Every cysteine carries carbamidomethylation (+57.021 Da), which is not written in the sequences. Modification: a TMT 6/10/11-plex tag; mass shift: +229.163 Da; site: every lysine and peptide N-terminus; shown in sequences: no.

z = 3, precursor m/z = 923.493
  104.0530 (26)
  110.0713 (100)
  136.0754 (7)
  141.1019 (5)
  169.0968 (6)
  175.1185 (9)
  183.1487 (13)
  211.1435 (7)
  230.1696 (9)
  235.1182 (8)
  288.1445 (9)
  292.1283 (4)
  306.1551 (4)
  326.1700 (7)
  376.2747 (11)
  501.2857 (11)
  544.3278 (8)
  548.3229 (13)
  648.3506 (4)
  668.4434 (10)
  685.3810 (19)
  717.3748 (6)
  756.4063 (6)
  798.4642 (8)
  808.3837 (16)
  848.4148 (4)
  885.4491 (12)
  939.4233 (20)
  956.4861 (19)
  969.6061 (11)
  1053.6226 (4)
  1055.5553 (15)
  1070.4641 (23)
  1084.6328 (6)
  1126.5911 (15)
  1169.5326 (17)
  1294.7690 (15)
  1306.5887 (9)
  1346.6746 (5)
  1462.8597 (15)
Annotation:
175.1185 y1
668.4434 y6
969.6061 y9
1084.6328 y10
1294.7690 y12
1462.8597 y14
501.2857 b3
648.3506 b4
808.3837 b5
939.4233 b6
1070.4641 b7
1169.5326 b8
1306.5887 b9
141.1019 int. PA-CO
169.0968 int. PA
183.1487 int. PI-CO
211.1435 int. PI
235.1182 int. HP
306.1551 int. HPA
326.1700 int. PID
104.0530 M immonium
110.0713 H immonium
230.1696 intact tag
Top hit: GVDFCMMVHPAPIDTTVPLVLAR
Est. probability: 99%
Other contenders: none in contention
PTMs: only the fixed ones | Intensity explained: 68% | Bonds covered: 12 of 22 | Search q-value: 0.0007 | Residues whose order the peaks leave open: G1-D3, P10-A11, P12-I13, T15-V17, P18-A22

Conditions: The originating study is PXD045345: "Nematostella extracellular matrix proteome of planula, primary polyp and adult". Sample organism: Nematostella vectensis. Conditions of this sample: material: decellularized mesoglea (extracellular matrix). Peptides were produced with trypsin as the protease. The instrument in this experiment was Q Exactive.